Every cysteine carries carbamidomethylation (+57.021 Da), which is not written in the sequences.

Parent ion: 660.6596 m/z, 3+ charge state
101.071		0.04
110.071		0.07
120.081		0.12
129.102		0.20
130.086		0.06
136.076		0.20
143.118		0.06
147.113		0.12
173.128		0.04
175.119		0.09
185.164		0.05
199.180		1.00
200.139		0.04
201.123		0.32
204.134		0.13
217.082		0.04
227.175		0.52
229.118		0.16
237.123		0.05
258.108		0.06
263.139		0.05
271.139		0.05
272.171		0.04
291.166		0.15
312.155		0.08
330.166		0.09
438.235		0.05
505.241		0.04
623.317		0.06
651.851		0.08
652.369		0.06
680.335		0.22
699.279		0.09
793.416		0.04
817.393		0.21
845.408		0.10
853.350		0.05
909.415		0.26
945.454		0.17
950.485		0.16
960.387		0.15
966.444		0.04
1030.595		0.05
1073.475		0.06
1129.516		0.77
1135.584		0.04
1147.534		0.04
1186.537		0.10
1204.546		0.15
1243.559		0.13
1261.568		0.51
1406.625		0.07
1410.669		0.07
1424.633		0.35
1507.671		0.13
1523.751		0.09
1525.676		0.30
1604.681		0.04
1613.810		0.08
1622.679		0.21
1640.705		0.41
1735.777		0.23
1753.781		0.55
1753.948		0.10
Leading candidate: IIIDTYGGWGAHGGGSFSGK, 99%
PTMs: none
Monoisotopic mass: 1978.9537 Da
Precursor mass error: +1.6 ppm
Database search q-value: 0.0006
Order not shown by the fragments: W9-G15
Fragment annotation:
101.071		0.04 [unassigned]
110.071		0.07 [H immonium]
120.081		0.12 [F immonium]
129.102		0.20 [y1-18]
130.086		0.06 [y1-17]
136.076		0.20 [Y immonium]
143.118		0.06 [unassigned]
147.113		0.12 [y1]
173.128		0.04 [unassigned]
175.119		0.09 [unassigned]
185.164		0.05 [unassigned]
199.180		1.00 [a2]
200.139		0.04 [unassigned]
201.123		0.32 [int(ID-28)]
204.134		0.13 [y2]
217.082		0.04 [int(DT)]
227.175		0.52 [b2]
229.118		0.16 [int(ID)]
237.123		0.05 [unassigned]
258.108		0.06 [unassigned]
263.139		0.05 [y5^2]
271.139		0.05 [unassigned]
272.171		0.04 [unassigned]
291.166		0.15 [y3]
312.155		0.08 [int(IDT-18)]
330.166		0.09 [int(IDT)]
438.235		0.05 [y4]
505.241		0.04 [unassigned]
623.317		0.06 [unassigned]
651.851		0.08 [unassigned]
652.369		0.06 [unassigned]
680.335		0.22 [unassigned]
699.279		0.09 [unassigned]
793.416		0.04 [unassigned]
817.393		0.21 [unassigned]
845.408		0.10 [b17^2]
853.350		0.05 [unassigned]
909.415		0.26 [unassigned]
945.454		0.17 [unassigned]
950.485		0.16 [unassigned]
960.387		0.15 [unassigned]
966.444		0.04 [unassigned]
1030.595		0.05 [unassigned]
1073.475		0.06 [unassigned]
1129.516		0.77 [y12-18]
1135.584		0.04 [unassigned]
1147.534		0.04 [y12]
1186.537		0.10 [y13-18]
1204.546		0.15 [y13]
1243.559		0.13 [y14-18]
1261.568		0.51 [y14]
1406.625		0.07 [y15-18]
1410.669		0.07 [unassigned]
1424.633		0.35 [y15]
1507.671		0.13 [y16-18]
1523.751		0.09 [unassigned]
1525.676		0.30 [y16]
1604.681		0.04 [unassigned]
1613.810		0.08 [unassigned]
1622.679		0.21 [unassigned]
1640.705		0.41 [y17]
1735.777		0.23 [y18-18]
1753.781		0.55 [y18]
1753.948		0.10 [unassigned]

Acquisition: The specimen is from Nicotiana benthamiana. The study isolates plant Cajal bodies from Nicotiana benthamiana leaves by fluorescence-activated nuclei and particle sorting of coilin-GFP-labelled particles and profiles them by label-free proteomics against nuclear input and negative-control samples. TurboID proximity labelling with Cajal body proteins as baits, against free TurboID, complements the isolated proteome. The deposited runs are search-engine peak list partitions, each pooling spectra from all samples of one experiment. Recorded for this sample: material: leaf nuclear fractions and isolated Cajal bodies; extract: fluorescence-activated sorted nuclei and particles, crosslink reversed; method: label-free, Orbitrap Exploris 480, top20 HCD; pooled peak list. Proteins were digested with trypsin. Note that fragments of known charge are reported as if singly charged.